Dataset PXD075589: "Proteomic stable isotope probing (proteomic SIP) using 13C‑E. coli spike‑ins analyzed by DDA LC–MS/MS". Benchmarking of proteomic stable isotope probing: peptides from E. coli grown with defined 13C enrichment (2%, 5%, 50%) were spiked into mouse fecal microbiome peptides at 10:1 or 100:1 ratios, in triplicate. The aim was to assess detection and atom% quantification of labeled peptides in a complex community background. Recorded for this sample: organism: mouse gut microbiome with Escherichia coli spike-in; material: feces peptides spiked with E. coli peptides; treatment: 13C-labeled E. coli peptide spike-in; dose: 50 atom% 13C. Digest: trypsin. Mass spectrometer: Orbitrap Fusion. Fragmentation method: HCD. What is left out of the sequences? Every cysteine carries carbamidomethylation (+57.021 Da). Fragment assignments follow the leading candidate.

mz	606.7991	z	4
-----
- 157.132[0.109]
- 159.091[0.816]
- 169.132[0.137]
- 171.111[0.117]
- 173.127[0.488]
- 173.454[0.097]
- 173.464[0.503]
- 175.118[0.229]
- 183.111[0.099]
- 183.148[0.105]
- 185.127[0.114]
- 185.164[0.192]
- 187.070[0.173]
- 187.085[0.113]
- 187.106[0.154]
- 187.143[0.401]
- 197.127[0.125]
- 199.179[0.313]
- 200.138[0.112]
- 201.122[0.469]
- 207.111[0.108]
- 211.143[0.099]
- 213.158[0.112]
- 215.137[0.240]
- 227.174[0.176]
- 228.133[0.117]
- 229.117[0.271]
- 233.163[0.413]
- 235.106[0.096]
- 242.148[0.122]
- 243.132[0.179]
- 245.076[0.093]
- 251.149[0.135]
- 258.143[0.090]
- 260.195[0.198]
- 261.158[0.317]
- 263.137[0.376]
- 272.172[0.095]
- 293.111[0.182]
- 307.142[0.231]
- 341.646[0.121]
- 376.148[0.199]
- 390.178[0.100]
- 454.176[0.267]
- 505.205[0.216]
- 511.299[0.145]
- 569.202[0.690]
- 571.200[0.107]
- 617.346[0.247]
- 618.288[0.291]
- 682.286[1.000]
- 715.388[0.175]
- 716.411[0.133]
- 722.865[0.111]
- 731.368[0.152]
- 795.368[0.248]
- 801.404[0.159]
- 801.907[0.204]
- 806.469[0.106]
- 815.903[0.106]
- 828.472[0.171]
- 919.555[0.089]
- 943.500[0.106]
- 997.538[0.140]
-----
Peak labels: y2 (307.142), y3 (454.176), y4 (569.202), y5 (682.286), y5^2 (341.646), y6 (795.368), b2 (261.158), b4 (511.299), b6 (715.388), b7 (828.472), b8 (943.500), y3-CH4SO (390.178), y4-CH4SO (505.205), y5-CH4SO (618.288), y6-CH4SO (731.368), a2 (233.163), int LDM(+15.99) (376.148), immonium W (159.091)
Likeliest peptide: FIIHGFIDKGEEGWLLDM(+15.99)CK, confident
Modifications: oxidation on M18; Calculated monoisotopic mass: 2423.1654 Da; Precursor mass error: +0.8 ppm; Measured neutral mass: 2423.167 Da